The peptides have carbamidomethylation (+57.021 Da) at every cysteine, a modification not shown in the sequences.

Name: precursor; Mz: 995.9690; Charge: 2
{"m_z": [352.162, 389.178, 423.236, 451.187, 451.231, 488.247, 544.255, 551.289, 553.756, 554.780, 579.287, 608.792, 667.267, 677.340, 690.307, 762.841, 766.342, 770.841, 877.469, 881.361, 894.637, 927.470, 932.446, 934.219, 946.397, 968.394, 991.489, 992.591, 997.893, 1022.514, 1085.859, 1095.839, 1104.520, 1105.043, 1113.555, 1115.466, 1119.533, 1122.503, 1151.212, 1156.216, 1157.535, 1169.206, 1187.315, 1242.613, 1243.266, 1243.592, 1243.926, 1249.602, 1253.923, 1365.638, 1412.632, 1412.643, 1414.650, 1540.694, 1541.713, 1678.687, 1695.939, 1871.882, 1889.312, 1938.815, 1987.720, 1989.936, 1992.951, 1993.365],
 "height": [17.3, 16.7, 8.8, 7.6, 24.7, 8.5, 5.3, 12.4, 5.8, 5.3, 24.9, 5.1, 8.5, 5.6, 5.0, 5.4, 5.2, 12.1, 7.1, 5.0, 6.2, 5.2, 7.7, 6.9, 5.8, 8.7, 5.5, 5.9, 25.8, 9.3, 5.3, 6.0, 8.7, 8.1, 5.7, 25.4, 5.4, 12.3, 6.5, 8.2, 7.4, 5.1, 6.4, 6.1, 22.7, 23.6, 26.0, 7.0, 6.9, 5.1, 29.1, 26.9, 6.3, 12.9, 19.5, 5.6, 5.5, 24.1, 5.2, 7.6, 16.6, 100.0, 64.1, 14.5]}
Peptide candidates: {"GFFVQPTVFSN(deam)VTDEM(ox)R": "very high, 99%"}
Molecular formula: C89H131N21O29S
Precursor mass error: +4.6 ppm
Bond coverage: 9 of 16
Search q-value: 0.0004
Order taken from the database: G1-F3, P6-V8, T13-D14, E15-R17
Ion assignments: b3 (352.162) | a4 (423.236) | y3 (451.187) | b4 (451.231) | b5 (579.287) | y5 (667.267) | y6 (766.342) | y13 2+ (770.841) | y7 (881.361) | y8 (968.394) | y9 (1115.466) | y12 (1412.632) | y13 (1540.694)

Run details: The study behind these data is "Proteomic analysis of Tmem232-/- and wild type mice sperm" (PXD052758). Sample origin: Mus musculus. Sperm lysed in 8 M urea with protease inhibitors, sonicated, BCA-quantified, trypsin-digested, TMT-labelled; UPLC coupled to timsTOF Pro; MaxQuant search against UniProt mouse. Sample details: material: sperm from caudal epididymis; time: 8 weeks old; multiplexed genotypes: Tmem232 knockout and wild type. Digestion enzyme: trypsin. Which instrument? timsTOF Pro. Fragment peaks have been charge-reduced to 1+ wherever their charge could be determined.